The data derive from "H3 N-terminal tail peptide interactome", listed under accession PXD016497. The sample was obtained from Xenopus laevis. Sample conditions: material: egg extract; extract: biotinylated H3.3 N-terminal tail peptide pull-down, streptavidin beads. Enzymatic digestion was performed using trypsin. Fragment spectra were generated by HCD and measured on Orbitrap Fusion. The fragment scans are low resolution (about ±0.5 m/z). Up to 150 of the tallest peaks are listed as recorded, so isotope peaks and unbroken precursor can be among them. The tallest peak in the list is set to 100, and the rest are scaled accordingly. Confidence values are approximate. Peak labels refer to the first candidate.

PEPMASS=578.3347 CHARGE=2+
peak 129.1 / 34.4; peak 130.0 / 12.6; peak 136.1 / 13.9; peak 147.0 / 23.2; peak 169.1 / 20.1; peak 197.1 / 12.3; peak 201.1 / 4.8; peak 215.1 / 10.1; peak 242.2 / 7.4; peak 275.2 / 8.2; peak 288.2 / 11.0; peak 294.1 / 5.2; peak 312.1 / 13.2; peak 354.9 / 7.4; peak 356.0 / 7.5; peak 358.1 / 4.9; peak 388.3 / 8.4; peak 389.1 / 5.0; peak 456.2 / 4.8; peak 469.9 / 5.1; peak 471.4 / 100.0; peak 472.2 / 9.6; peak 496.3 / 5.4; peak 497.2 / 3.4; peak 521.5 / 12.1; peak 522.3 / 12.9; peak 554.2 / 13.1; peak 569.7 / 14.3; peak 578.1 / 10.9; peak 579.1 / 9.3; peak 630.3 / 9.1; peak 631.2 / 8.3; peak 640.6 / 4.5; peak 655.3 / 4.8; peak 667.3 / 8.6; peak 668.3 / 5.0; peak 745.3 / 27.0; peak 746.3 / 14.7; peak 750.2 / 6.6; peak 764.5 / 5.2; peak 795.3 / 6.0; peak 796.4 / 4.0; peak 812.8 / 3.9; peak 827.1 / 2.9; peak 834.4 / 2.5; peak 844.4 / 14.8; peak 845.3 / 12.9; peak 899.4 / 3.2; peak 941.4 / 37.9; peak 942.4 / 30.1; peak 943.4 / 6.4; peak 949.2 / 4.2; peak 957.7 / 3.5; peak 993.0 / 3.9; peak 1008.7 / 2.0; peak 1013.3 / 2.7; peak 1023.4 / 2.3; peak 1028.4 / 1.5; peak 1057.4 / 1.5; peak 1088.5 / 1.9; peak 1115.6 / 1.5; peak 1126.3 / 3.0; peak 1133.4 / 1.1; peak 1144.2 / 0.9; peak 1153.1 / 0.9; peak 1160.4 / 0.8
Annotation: {"147.0": "y1+ +K", "275.2": "y2+ +K", "388.3": "y3+ +L", "630.3": "y5+ +LE", "745.3": "y6+ +D", "844.4": "y7+ +V", "941.4": "y8+ +P", "471.4": "y8++", "522.3": "y9++ +T", "215.1": "b2+ +(ac)-AT", "312.1": "b3+ +P", "129.1": "y1-H2O+", "197.1": "b2-H2O+", "294.1": "b3-H2O+", "750.2": "b7-H2O+", "746.3": "y6+ isotope"}
Candidate: (ac)-ATPVDLELKK
Confidence in the match: 0.99
Not ruled out: none close
Share of listed intensity explained: 51%
Bonds covered: 8 of 9
Protein's organism: Xenopus laevis
Neutral mass: 1154.655 Da
Stretches of unproven order: L6-E7